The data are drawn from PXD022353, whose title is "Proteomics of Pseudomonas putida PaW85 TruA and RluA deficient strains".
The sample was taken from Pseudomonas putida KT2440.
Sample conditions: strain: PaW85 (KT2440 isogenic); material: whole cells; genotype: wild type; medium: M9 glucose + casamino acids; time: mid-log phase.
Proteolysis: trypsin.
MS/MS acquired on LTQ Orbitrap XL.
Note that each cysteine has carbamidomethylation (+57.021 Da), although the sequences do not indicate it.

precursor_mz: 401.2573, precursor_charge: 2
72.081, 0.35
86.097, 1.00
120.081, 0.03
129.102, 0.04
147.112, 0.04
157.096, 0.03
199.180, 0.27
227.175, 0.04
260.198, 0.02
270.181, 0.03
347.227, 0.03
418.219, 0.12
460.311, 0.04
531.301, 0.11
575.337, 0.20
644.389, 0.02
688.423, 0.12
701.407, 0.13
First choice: LLDLSLK [medium, 80%] or LIDLSLK [very low, 5%] or LIDISLK [very low, 5%] or LLDISLK [very low, 5%]
These differ only by I and L, which have the same mass.
Measured neutral mass: 800.500 Da
Fragment matches under the best match:
86.097 immonium L/I
129.102 y1-H2O
147.112 y1
199.180 a2
227.175 b2
260.198 y2
347.227 y3
460.311 y4
575.337 y5
688.423 y6
Probable co-eluting peptide: VGLIGWR, charge 2, m/z 400.74; its peaks: b2 157.096, b3 270.181, y3 418.219, y4 531.301, y5 644.389, y6 701.407